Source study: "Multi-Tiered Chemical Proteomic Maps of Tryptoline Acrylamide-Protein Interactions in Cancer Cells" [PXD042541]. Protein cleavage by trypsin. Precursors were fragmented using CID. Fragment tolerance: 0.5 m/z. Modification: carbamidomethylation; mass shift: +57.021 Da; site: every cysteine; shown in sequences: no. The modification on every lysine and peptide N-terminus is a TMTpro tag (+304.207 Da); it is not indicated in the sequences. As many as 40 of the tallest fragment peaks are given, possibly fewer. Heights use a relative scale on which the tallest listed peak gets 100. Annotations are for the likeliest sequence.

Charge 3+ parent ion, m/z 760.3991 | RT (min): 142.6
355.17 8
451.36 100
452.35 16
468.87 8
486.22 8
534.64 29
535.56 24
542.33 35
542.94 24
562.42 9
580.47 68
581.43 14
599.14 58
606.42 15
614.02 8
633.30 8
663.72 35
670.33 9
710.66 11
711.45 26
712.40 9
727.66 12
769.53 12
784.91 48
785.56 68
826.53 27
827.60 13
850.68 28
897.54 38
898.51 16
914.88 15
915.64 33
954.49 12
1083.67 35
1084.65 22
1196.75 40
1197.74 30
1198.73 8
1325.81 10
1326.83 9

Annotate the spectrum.
- y1 +K, 451.36
- y2 +E, 580.47
- y3 +M, 711.45
- y4 +D, 826.53
- y5 +Q, 954.49
- b3 +GLM, 606.42
- b4 +Y, 769.53
- b5 +Q, 897.54
- b8 +WIE, 1325.81
- b8++, 663.72
- b9++ +Q, 727.66
- b10++ +D, 784.91
- b11++ +M, 850.68
- b12++ +E, 914.88
- y2-H2O, 562.42
- y6++ or b6++, 542.33
- y7++ or b7++, 599.14
- y6 or b6, 1083.67
- y7 or b7, 1196.75
- y1 isotope, 452.35
- y2 isotope, 581.43
- y3 isotope, 712.40
- y4 isotope, 827.60
- b5 isotope, 898.51
- b8 isotope, 1326.83

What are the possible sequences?
GLMYQWIEQDMEK
Estimated confidence: 99%

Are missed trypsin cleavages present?
No site was missed.

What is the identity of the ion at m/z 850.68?
Peak at m/z 850.68, assigned b11++: the first 11 residues (GLMYQWIEQDM), charge 2+.